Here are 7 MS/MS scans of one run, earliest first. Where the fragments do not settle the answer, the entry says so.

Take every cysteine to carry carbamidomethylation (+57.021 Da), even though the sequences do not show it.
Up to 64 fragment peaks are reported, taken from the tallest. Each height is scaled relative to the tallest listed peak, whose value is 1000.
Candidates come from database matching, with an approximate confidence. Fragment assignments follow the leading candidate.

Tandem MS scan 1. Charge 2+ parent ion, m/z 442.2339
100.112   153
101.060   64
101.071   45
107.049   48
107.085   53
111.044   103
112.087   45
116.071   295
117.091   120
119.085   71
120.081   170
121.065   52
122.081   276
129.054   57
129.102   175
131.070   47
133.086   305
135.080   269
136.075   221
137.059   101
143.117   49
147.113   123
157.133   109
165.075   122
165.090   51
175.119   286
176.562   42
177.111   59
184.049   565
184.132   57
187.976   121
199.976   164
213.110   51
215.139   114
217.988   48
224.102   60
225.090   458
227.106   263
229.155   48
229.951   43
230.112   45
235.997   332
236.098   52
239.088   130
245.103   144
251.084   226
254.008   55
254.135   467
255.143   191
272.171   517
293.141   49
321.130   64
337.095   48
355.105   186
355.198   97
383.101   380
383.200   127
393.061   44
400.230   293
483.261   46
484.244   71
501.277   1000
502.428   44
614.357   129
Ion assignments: no ion series assigned
Assignment: no peptide assigned

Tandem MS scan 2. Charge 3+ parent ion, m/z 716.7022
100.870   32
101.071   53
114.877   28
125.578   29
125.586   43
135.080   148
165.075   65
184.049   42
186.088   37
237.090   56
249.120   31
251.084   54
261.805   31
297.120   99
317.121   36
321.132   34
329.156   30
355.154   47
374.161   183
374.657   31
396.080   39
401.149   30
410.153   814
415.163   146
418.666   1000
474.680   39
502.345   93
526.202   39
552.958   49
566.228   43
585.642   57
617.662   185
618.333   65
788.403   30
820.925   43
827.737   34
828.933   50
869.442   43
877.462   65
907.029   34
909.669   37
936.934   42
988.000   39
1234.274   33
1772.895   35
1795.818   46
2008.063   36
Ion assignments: no ion series assigned
Assignment: M[Oxidation]EEVEAMLLPETLKRWR as its M+1 isotope
Estimated confidence: long shot, 30%
Also possible: MEEVEAM[Oxidation]LLPETLKRWR as its M+1 isotope, long shot, 15%

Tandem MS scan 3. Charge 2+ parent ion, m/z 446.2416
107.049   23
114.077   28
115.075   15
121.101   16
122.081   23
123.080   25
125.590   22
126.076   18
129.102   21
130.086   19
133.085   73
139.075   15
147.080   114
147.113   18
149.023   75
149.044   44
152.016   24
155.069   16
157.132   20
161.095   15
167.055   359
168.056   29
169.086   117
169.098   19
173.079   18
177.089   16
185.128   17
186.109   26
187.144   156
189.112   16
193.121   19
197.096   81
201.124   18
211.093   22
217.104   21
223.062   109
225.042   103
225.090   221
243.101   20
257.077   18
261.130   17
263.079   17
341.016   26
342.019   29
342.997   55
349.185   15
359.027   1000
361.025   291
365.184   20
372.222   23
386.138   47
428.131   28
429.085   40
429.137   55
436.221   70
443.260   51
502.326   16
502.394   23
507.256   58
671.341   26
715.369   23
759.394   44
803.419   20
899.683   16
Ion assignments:
129.102 y1-H2O
130.086 y1-NH3
147.113 y1
201.124 y2-NH3
365.184 y3
372.222 y4-CH4SO
436.221 y4
443.260 y5-CH4SO
507.256 y5
Assignment: GNVLAAM[Oxidation]AK as its M+1 isotope
Estimated confidence: likely, 65%

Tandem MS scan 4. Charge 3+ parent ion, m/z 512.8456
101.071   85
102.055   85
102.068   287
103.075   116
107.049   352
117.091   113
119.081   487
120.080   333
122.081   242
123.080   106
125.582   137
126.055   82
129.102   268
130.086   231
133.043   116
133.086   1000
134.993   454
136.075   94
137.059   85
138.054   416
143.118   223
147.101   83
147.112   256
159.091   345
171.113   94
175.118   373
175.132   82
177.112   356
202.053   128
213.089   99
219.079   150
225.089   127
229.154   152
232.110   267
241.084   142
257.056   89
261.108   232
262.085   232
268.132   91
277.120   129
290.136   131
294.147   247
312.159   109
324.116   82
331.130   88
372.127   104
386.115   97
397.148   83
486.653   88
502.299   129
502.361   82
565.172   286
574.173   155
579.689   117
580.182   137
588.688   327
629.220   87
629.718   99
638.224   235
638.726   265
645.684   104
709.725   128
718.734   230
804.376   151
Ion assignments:
102.055 immonium E
129.102 y1-H2O
130.086 y1-NH3
133.043 immonium C(cam)
147.112 y1
262.085 b2
486.653 y8-H2O(2+)
574.173 y4
579.689 y10-H2O(2+)
580.182 y10-NH3(2+)
588.688 y10(2+)
629.220 y11-H2O(2+)
629.718 y11-NH3(2+)
638.224 y11(2+)
638.726 y11(2+) isotope
709.725 y12-NH3(2+)
Assignment: TCVADESAENCDK + a potassium ion in place of a proton (+37.956 Da) (site open)
Estimated confidence: long shot, 30%

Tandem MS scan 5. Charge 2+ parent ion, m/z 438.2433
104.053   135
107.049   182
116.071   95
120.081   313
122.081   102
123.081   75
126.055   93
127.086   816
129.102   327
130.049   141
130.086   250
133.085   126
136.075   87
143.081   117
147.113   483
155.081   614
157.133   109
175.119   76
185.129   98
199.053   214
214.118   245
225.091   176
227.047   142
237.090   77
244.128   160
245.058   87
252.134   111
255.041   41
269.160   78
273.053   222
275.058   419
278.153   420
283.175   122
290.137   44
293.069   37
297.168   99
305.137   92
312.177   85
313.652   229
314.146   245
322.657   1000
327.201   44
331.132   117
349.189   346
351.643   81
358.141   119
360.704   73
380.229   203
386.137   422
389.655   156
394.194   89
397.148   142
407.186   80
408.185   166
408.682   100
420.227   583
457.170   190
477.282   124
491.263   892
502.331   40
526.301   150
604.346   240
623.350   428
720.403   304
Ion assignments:
104.053 immonium M
129.102 y1-H2O
130.086 y1-NH3
147.113 y1
327.201 int NVL
349.189 y3
420.227 y4
491.263 y5
526.301 b6
604.346 y6
Assignment: GNVLAAMAK as its M+1 isotope
Estimated confidence: very likely, 95%

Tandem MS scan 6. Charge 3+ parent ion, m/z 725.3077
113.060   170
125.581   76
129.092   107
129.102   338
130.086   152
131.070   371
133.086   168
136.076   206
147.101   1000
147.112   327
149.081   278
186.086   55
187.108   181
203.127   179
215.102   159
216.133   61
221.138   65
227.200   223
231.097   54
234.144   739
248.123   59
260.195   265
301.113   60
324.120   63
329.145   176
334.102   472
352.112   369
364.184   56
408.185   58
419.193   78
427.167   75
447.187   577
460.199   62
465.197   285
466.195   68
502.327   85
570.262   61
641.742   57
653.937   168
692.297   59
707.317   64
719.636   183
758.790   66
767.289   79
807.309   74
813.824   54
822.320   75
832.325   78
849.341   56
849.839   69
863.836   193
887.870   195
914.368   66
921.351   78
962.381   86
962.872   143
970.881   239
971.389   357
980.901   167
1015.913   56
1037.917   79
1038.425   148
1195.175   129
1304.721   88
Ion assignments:
129.102 y1-H2O
130.086 y1-NH3
147.112 y1
187.108 a2
215.102 b2
216.133 y2-H2O
234.144 y2
301.113 int DNA
329.145 b3
460.199 y4-NH3
719.636 parent-NH3(3+)
758.790 y14-NH3(2+)
822.320 y15-H2O(2+)
887.870 y16(2+)
1037.917 y19(2+)
1038.425 y19(2+) isotope
Assignment: VDNALQSGNSQESVTEQDSK with a calcium ion in place of two protons (+37.947 Da); the site is not settled
Estimated confidence: toss-up, 40%

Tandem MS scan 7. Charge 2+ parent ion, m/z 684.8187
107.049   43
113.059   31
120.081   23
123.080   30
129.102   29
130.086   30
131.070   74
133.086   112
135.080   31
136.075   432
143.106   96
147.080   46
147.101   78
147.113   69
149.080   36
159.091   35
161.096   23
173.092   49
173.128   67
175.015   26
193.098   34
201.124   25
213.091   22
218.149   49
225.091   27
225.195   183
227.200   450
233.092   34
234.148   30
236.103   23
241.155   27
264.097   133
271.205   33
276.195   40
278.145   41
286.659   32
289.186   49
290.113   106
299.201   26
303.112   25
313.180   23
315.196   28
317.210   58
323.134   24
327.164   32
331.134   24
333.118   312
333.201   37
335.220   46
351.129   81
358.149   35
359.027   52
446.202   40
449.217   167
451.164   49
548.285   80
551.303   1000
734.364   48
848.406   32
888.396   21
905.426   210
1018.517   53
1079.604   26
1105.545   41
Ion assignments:
129.102 y1-H2O
130.086 y1-NH3
136.075 immonium Y
147.113 y1
159.091 immonium W
201.124 y2-NH3
218.149 y2
236.103 a2
264.097 b2
289.186 y3
303.112 int CAA
323.134 a3
333.118 b3-H2O
351.129 b3
358.149 int GNW
446.202 b4-H2O
449.217 y4
548.285 y5
734.364 y6
848.406 y7
888.396 y8-NH3
905.426 y8
1018.517 y9
1105.545 y10
Assignment: [Carbamyl]-GYSLGNWVCAAK
Estimated confidence: very likely, 85%

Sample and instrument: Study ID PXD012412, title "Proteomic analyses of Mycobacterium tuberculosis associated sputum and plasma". Organisms in this study: Mycobacterium tuberculosis and Homo sapiens. Sample details: material: blood plasma; extract: FASP tryptic digest. The peptides result from digestion with trypsin. The mass spectrometer used was Q Exactive, with HCD as the fragmentation method.